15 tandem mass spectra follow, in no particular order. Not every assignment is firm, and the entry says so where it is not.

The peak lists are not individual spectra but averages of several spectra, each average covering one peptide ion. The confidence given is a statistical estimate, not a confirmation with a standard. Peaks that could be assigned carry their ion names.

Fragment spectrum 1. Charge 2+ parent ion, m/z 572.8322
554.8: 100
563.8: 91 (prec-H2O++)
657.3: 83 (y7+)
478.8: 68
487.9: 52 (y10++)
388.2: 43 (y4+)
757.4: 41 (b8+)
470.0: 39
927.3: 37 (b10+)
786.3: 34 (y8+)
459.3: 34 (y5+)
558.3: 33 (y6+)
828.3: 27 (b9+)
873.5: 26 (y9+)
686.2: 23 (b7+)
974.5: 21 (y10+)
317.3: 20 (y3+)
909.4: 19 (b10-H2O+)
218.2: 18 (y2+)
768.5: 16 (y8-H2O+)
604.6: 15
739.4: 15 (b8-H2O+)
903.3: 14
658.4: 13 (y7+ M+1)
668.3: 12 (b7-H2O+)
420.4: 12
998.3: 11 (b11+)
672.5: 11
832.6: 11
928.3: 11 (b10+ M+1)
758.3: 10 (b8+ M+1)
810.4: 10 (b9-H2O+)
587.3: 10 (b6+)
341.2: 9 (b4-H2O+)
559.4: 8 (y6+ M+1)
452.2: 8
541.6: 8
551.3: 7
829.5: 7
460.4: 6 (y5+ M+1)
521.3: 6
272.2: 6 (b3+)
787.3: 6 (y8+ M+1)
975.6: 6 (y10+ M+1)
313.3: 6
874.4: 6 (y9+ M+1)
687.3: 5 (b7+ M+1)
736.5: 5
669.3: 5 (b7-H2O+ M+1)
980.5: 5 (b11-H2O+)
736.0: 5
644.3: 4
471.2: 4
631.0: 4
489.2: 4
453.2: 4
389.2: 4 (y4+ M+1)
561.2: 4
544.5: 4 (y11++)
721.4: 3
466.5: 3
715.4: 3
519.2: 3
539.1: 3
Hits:
1. GLTSEVVAAVAK (99%)
PTMs: none

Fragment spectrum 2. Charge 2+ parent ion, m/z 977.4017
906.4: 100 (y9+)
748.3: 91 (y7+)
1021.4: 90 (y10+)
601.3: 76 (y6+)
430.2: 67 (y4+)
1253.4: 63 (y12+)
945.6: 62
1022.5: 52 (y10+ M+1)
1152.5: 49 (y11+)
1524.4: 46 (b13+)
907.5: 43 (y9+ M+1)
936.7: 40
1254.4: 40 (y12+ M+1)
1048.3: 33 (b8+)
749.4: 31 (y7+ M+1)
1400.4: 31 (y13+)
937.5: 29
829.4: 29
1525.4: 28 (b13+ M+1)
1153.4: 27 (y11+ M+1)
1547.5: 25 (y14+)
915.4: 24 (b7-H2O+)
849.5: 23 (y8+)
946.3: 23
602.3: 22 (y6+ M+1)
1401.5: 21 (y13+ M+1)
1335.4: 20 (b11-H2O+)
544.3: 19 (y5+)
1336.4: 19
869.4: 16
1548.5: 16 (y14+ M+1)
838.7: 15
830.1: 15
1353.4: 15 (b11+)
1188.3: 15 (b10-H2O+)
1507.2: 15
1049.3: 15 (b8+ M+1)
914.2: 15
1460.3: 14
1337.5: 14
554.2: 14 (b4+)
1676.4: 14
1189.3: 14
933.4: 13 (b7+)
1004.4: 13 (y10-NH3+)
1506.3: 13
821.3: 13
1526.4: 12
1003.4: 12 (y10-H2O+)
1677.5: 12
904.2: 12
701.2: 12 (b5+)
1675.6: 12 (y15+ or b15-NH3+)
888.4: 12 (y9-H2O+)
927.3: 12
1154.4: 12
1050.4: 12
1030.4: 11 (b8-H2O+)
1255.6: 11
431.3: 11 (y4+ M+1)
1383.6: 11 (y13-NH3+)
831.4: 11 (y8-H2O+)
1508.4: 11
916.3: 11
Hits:
1. MM(ox)QFM(ox)TMDGTFGNPASR (80%)
2. M(ox)MQFM(ox)TMDGTFGNPASR (15%)
Too few site-determining ions to place the modification firmly.

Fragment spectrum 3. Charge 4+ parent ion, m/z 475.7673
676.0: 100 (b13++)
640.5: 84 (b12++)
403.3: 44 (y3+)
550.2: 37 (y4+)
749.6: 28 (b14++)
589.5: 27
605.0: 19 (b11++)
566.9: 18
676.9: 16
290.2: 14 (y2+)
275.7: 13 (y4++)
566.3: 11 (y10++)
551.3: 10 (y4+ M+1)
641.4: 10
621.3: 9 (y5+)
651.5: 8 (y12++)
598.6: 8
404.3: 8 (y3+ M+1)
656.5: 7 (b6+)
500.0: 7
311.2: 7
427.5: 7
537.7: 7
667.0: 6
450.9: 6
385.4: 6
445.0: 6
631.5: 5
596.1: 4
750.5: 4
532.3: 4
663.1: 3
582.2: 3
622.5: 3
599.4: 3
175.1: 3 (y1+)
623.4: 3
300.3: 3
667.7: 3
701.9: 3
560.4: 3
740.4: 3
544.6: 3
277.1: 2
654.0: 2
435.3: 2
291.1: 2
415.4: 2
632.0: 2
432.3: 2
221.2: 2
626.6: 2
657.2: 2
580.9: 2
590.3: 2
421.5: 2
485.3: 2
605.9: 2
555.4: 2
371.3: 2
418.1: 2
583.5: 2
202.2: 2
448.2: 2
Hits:
1. LRPMTGLDKPVAAFLDR (99%)
PTMs: none

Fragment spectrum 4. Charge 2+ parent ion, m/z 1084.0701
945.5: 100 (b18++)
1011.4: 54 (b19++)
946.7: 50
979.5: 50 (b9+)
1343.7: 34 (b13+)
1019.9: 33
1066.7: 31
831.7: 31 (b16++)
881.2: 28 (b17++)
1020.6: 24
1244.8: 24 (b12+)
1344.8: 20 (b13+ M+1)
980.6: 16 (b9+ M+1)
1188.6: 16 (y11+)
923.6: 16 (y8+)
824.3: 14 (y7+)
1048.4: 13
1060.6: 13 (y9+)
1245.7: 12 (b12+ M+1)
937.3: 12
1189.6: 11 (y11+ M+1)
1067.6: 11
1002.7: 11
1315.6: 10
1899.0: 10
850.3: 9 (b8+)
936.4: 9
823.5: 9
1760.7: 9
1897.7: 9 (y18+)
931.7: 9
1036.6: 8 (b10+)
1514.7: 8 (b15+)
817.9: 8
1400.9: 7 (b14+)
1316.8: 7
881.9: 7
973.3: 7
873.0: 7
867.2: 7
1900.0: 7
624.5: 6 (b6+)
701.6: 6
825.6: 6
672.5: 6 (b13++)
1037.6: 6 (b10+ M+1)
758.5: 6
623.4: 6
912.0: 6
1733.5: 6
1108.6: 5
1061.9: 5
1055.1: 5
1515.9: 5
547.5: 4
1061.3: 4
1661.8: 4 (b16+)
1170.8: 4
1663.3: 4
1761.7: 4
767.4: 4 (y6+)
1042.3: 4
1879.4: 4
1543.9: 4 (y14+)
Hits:
1. LRPGAELLEGAHVGNFVEMK (99%)
PTMs: none

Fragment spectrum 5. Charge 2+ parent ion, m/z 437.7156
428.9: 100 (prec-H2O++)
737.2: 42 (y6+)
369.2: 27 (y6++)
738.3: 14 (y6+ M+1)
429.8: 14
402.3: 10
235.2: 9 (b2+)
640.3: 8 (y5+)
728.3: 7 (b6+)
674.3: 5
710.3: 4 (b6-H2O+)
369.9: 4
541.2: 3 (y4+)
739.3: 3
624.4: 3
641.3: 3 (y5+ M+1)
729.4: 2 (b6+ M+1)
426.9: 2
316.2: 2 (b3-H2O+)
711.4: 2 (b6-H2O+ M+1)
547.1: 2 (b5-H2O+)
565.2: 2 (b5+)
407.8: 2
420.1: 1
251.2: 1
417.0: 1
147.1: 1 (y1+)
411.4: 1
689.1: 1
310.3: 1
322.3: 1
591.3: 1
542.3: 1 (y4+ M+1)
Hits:
1. HPVC(cam)AYK (99%)
PTMs: carbamidomethylation on C4

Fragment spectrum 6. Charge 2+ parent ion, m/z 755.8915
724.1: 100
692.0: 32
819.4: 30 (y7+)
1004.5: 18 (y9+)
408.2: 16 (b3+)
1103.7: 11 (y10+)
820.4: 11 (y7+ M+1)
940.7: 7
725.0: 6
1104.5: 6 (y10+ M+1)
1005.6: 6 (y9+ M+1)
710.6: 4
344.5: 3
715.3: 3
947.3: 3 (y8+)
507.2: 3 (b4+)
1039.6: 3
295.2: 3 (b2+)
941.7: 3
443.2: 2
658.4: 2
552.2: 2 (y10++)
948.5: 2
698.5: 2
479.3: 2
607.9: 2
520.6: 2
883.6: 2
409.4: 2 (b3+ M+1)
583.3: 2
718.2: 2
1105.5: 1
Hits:
1. M(ox)FIVGKPTIM(ox)GER (90%)
PTMs: oxidation on M1 and oxidation on M10

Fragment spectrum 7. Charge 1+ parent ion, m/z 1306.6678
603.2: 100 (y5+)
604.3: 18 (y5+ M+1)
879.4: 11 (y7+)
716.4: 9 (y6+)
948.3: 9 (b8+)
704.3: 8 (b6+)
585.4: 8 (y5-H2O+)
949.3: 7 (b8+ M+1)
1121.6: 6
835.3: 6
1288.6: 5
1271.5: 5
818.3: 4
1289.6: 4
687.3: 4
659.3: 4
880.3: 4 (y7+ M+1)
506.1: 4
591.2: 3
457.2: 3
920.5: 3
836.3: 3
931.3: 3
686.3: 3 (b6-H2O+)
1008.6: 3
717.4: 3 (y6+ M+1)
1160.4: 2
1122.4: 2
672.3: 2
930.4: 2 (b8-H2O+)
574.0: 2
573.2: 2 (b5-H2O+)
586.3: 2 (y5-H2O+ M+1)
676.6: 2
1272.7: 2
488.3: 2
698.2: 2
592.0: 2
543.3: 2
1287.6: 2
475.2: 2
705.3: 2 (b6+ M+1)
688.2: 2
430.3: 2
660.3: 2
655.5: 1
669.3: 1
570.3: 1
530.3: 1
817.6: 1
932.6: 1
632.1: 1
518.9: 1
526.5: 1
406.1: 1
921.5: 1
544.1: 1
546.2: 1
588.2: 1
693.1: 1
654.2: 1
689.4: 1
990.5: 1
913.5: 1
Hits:
1. GQIEYIPFPDK (99%)
PTMs: none

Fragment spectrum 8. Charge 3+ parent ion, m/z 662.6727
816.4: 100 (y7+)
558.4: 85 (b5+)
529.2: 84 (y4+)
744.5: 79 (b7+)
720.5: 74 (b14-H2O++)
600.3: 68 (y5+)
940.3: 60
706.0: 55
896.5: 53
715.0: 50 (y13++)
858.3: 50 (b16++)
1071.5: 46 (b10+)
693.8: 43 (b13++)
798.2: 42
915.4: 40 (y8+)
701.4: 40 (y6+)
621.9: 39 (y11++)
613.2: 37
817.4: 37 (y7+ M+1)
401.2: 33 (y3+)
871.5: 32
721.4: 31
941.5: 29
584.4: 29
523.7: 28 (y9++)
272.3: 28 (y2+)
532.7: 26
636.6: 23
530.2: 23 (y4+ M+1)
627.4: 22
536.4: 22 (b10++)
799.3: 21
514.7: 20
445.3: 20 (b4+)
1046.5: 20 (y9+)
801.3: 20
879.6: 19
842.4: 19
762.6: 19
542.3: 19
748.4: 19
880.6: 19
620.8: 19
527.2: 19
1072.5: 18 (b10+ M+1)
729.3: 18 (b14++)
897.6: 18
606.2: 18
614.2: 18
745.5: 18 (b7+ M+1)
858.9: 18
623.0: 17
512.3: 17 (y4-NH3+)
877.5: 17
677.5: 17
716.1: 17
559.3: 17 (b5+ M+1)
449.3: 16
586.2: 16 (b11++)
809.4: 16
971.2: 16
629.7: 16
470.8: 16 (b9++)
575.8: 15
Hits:
1. LLM(ox)AIGEPVMVDTAQEPR (99%)
PTMs: oxidation on M3

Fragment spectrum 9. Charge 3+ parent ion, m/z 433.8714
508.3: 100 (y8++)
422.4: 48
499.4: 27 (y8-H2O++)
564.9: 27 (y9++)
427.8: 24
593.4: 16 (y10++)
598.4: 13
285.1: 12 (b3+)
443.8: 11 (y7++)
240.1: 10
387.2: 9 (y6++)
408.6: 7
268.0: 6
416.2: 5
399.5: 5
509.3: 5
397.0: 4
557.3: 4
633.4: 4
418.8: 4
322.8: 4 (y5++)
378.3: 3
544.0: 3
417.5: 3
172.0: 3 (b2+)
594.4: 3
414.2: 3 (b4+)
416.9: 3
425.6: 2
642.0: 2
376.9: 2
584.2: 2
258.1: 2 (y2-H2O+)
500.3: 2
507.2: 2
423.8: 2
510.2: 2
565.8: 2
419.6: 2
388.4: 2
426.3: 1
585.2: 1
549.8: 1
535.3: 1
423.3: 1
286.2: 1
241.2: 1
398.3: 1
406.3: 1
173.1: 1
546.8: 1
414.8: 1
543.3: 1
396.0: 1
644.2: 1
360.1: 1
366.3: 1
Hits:
1. NGIEIEHAC(cam)EK (99%)
PTMs: carbamidomethylation on C9

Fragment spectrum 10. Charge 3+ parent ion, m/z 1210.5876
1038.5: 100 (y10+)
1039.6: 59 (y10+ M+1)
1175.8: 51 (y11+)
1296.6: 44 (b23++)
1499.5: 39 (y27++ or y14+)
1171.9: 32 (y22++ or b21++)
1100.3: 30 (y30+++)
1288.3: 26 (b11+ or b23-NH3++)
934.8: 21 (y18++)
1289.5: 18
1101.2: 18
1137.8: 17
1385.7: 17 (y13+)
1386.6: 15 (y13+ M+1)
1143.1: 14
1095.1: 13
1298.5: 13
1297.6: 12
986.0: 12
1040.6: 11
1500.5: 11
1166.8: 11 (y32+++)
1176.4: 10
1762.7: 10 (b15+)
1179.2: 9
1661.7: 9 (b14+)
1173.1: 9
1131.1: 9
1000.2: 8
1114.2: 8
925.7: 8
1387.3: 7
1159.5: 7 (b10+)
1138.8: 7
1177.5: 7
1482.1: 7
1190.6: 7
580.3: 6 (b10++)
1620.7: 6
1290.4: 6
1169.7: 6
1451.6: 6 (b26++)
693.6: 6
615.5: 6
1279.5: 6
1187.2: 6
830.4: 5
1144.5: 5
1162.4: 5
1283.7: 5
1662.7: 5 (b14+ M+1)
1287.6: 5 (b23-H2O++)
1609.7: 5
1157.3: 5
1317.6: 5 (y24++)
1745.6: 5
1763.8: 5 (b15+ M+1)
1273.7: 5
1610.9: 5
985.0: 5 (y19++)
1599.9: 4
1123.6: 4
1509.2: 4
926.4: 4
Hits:
1. MAEGPFPEHYEPFETPLGTNPLHPNVISNPAAR (90%)
PTMs: none

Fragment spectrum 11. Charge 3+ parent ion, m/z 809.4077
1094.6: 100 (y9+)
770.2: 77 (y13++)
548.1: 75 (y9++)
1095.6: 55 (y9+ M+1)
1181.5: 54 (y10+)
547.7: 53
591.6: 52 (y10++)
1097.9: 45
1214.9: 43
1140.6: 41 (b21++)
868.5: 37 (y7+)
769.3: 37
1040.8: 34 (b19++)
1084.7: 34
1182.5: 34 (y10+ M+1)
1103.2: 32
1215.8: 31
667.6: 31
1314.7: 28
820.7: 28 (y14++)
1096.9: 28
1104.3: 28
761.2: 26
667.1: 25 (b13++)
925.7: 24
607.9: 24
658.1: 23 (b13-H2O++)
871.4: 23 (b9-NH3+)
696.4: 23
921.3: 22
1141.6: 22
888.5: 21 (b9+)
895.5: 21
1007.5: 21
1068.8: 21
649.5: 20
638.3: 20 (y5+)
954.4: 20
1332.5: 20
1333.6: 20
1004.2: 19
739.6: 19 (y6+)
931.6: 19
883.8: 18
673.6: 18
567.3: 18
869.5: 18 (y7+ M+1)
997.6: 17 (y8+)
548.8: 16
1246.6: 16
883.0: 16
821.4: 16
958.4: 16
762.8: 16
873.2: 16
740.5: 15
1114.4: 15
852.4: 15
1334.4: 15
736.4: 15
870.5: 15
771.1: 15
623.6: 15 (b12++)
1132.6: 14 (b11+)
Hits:
1. LASSSLNNTPFLSPEETYQLSK (90%)
PTMs: none

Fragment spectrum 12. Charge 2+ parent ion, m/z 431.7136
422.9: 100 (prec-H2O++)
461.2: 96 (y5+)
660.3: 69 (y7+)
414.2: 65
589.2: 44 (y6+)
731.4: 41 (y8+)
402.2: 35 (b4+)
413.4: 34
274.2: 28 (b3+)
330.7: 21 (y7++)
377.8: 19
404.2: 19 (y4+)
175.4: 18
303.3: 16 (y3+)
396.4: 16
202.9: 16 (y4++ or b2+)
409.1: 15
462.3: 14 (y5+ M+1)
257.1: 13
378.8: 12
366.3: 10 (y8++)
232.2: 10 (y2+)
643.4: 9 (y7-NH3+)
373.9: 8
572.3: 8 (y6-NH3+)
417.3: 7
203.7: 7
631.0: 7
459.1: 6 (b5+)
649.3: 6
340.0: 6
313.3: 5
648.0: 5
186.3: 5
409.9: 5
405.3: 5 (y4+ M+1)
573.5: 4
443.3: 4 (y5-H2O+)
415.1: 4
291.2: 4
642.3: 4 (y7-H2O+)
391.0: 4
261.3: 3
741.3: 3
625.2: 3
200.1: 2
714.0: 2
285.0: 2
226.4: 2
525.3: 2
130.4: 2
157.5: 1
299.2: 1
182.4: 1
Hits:
1. MAAQGTAGR (99%)
PTMs: none

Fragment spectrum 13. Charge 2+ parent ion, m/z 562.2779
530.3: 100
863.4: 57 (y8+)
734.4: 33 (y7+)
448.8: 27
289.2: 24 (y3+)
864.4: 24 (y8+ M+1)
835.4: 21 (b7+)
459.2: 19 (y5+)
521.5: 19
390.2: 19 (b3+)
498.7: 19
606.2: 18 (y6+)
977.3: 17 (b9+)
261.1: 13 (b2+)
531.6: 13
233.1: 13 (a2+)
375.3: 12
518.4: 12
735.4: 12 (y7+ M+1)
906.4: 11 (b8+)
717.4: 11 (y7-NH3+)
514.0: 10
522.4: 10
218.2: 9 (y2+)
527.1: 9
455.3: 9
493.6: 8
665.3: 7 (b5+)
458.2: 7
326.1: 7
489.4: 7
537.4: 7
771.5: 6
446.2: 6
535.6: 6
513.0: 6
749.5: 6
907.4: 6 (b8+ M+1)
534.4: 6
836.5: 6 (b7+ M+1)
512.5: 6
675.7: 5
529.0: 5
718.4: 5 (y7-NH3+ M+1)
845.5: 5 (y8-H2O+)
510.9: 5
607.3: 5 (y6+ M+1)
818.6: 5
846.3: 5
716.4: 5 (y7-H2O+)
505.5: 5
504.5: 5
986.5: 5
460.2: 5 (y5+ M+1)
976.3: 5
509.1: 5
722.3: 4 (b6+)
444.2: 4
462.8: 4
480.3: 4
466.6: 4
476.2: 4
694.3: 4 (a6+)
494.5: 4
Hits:
1. M(ox)LEQM(ox)GIAAK (99%)
PTMs: oxidation on M1 and oxidation on M5

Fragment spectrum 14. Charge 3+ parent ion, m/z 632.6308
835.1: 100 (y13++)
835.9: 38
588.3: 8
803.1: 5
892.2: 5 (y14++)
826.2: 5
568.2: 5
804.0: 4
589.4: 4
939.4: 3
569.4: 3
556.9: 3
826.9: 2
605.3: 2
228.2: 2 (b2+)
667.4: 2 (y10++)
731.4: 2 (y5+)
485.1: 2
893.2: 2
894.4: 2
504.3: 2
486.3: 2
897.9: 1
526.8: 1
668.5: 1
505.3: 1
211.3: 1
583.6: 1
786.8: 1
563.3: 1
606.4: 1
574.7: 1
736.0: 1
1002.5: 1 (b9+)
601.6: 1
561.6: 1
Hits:
1. LNPTHPNIDYVM(ox)YM(ox)R (99%)
PTMs: oxidation on M12 and oxidation on M14

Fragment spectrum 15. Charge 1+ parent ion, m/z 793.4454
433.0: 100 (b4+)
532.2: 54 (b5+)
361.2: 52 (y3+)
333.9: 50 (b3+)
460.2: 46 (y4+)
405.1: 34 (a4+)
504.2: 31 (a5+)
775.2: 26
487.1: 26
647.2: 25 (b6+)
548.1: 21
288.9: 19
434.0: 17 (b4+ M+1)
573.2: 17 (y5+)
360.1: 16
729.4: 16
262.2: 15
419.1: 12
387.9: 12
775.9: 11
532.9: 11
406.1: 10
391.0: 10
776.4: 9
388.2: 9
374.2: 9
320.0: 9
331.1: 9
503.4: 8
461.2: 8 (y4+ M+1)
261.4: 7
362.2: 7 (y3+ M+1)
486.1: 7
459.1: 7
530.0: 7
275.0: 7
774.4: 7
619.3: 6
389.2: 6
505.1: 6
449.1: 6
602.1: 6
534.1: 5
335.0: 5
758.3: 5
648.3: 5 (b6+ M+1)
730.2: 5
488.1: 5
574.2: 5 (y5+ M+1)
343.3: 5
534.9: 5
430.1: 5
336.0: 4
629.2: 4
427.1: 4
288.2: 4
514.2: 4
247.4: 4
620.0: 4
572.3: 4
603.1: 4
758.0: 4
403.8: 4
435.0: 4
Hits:
1. GYIVVDK (99%)
PTMs: none

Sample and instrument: The sample derives from Escherichia coli. Fragmentation type: CID. Fragment tolerance: 0.5 m/z.